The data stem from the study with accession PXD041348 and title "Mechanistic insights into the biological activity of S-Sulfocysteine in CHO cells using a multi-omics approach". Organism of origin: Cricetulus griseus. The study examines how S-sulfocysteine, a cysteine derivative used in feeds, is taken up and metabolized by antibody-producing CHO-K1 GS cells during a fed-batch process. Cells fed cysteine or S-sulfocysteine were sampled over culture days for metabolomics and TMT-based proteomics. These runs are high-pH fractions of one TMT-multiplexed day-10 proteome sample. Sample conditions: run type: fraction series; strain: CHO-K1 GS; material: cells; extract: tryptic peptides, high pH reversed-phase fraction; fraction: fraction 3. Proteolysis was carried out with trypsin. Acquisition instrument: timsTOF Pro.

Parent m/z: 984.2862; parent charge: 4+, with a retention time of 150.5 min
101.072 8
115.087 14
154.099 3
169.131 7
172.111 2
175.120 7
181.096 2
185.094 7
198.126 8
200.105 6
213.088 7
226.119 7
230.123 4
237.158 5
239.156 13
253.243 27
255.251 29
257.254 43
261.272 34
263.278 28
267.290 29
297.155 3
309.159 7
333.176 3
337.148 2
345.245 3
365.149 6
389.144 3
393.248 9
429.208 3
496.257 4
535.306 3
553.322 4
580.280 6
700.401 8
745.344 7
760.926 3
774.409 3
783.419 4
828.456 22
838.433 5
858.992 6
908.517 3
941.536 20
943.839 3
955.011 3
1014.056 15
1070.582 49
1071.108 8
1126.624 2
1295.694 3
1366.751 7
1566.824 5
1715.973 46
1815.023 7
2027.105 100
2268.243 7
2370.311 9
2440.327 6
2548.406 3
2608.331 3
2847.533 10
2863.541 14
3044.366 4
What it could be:
1. [TMTpro]-FTFQLEPQAQATQIPDVPVTLQK[TMTpro]PEQDTR [99%]
PTMs: a TMTpro tag on the N-terminus and a TMTpro tag on K23
Elemental formula: C164[13C]14H283N41[15N]4O54
Calculated monoisotopic mass: 3933.1133 Da
Matched intensity: 46%
Cleavages seen: 13 of 28
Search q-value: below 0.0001
Neutral mass: 3933.116 Da
Residues the ladder does not order: F1-T2, P7-Q8, A9-Q10, A11-T12, Q13-I14, P15-D16, P18-K23, P24-T28
Assignments: 101.072 (Q immonium), 175.120 (y(1)+), 213.088 (int. PD), 226.119 (int. PQ), 297.155 (int. PQA), 429.208 (int. QATQ), 553.322 (b(2)+), 700.401 (b(3)+), 745.344 (y(6)+), 828.456 (b(4)+), 941.536 (b(5)+), 1014.056 (y(15)++), 1070.582 (b(6)+), 1295.694 (b(8)+), 1715.973 (y(12)+), 1815.023 (y(13)+), 2027.105 (y(15)+), 2268.243 (y(17)+), 2440.327 (y(19)+), 2847.533 (y(23)-NH3+)